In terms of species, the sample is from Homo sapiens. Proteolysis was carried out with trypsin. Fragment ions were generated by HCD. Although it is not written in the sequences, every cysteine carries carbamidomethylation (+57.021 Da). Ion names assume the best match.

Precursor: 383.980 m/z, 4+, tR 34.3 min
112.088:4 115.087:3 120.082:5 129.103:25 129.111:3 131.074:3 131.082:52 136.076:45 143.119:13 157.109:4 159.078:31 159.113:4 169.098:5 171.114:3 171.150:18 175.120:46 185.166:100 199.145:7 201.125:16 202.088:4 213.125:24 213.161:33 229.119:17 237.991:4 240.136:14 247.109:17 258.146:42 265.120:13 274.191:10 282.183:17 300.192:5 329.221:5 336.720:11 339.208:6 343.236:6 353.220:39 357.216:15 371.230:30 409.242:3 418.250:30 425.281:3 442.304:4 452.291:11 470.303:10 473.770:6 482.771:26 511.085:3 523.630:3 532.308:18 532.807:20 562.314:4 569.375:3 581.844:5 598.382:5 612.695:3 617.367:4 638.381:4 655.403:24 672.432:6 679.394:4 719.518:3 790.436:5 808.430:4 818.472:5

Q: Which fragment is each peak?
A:
imm(R-NH3): 112.09
int. SA-CO: 131.08
imm(Y): 136.08
int. AV-CO: 143.12
y1-H2O: 157.11
int. SA: 159.08
int. AV: 171.11
int. VV-CO: 171.15
y1: 175.12
a2: 185.17
int. VV: 199.15
int. VE-CO: 201.13
b2: 213.16
int. VE: 229.12
int. VSA-H2O: 240.14
int. VSA: 258.15
y2: 274.19
b3-H2O: 282.18
b3: 300.19
y6^2: 336.72
a4: 343.24
b4-H2O: 353.22
int. VSAV: 357.22
b4: 371.23
y7^2: 418.25
a5: 442.30
b5-H2O: 452.29
b5: 470.30
y8-H2O^2: 473.77
y8^2: 482.77
y9^2: 532.31
y9^2 iso1: 532.81
b6: 569.38
y10^2: 581.84
y5-NH3: 598.38
y11^2: 617.37
y6-NH3: 655.40
y6: 672.43
y7-NH3: 818.47

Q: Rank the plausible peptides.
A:
  LVSAVVEYGGKRVR	0.99

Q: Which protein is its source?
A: Vacuolar protein sorting-associated protein 45 (VPS45, Q9NRW7), residues 422 to 435.

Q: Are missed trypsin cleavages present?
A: 2 left uncut: after K11 and R12.

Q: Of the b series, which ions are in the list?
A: b2, b3, b4, b5 and b6.

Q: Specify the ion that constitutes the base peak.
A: mz=185.166; ion=a2; description=the first 2 residues (LV), charge 1+, minus CO